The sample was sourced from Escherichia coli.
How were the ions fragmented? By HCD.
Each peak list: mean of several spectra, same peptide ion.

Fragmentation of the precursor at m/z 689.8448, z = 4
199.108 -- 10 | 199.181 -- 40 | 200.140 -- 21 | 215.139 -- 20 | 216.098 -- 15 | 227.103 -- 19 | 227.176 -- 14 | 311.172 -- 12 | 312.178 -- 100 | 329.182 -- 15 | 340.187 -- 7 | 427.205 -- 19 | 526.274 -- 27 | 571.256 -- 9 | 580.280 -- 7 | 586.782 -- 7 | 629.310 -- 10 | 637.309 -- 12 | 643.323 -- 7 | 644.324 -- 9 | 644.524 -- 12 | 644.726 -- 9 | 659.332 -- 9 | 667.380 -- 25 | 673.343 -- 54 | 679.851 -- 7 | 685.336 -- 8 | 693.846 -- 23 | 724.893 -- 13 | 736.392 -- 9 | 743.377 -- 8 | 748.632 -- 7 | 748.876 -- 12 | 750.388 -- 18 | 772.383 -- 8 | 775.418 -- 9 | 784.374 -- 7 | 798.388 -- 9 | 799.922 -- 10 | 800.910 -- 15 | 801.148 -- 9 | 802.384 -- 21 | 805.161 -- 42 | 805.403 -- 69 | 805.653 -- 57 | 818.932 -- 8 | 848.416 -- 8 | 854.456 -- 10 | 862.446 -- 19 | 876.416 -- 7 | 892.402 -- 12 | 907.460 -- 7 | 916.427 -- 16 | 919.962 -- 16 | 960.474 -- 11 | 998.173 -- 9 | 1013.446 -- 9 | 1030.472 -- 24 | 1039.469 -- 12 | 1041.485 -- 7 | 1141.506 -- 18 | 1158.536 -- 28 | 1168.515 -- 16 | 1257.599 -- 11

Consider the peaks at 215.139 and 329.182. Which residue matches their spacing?
A gap of 114.043 fits asparagine (N), residue mass 114.043.

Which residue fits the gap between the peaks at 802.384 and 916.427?
Subtraction gives 114.043, which matches the residue mass of asparagine (N) (114.043).

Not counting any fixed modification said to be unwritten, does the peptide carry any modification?
Yes. Modification entry: carbamidomethylation on C5.

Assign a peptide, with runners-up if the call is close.
1. ITNIC[+57.0215]YKHELNIVQNNEFVDHR, confident, 99%

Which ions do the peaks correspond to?
m/z 215.139: b2
m/z 216.098: internal TN
m/z 311.172: b3-H2O
m/z 312.178: y2
m/z 329.182: b3
m/z 427.205: y3
m/z 526.274: y4
m/z 580.280: b9 2+
m/z 673.343: y5
m/z 693.846: b11 2+
m/z 750.388: b12 2+
m/z 784.374: y6-H2O
m/z 799.922: b13 2+
m/z 802.384: y6
m/z 916.427: y7
m/z 1013.446: y8-NH3
m/z 1030.472: y8
m/z 1158.536: y9
m/z 1257.599: y10

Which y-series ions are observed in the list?
y2, y3, y4, y5, y6, y7, y8, y9 and y10.